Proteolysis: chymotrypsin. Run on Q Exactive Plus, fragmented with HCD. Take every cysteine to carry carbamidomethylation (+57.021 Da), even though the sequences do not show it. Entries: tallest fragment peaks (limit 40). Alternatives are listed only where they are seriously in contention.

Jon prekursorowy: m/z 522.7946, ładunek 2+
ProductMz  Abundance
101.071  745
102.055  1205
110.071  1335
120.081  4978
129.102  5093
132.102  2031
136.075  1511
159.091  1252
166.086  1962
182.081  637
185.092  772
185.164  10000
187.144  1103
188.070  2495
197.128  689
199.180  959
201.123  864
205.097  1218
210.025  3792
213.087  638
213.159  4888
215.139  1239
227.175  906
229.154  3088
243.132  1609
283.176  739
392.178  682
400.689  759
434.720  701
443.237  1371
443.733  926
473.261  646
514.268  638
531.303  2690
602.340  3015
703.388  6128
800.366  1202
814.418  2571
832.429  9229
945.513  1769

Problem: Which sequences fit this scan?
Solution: VLETAGRLW [confident, 99%]

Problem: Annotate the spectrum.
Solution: imm(E) (102.06) | imm(W) (159.09) | a2 (185.16) | y1 (205.10) | b2 (213.16) | internal-LE-CO (215.14) | internal-LE (243.13) | y8^2+ (473.26) | y4 (531.30) | y5 (602.34) | y6 (703.39) | y7-H2O (814.42) | y7 (832.43) | y8 (945.51)

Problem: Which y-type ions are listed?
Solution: y1, y4, y5, y6, y7 and y8.

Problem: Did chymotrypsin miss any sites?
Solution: 2 missed: after L2 and L8.

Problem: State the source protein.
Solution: Secernin-2 (SCRN2, Q96FV2), residues 171 to 179.